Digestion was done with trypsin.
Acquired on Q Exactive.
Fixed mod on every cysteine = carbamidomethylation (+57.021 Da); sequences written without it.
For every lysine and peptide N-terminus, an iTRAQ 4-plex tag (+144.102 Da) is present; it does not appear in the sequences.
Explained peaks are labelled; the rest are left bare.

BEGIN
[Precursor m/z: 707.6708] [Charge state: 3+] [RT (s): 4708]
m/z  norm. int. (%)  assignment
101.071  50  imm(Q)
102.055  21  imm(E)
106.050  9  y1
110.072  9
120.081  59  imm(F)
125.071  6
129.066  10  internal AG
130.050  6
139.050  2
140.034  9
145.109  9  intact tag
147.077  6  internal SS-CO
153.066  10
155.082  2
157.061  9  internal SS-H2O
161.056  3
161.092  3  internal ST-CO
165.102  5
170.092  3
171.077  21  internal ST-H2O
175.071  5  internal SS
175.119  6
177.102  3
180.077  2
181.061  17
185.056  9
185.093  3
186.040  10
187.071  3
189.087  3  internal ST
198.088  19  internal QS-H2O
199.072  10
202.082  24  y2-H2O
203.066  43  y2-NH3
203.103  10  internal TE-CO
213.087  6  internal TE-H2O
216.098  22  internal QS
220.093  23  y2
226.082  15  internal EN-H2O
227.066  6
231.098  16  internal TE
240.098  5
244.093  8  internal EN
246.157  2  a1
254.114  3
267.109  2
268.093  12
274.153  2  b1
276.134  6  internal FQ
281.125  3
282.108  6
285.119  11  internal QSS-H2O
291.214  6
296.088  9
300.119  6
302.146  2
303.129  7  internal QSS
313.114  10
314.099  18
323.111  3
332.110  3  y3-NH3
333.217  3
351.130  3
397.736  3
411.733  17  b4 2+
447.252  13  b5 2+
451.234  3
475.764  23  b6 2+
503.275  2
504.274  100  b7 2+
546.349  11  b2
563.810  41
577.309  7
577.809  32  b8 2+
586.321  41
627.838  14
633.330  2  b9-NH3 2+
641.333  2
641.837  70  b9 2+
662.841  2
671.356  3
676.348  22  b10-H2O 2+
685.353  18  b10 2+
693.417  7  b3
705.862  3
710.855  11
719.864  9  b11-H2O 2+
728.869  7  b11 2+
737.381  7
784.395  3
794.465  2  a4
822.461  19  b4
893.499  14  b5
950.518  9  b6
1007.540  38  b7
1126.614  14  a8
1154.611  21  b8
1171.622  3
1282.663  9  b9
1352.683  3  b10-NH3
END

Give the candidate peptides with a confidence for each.
EKFEAGGFQSSQSTENS (firm)

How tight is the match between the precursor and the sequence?
The mass error is +0.2 ppm, as the calculated m/z is 707.6707.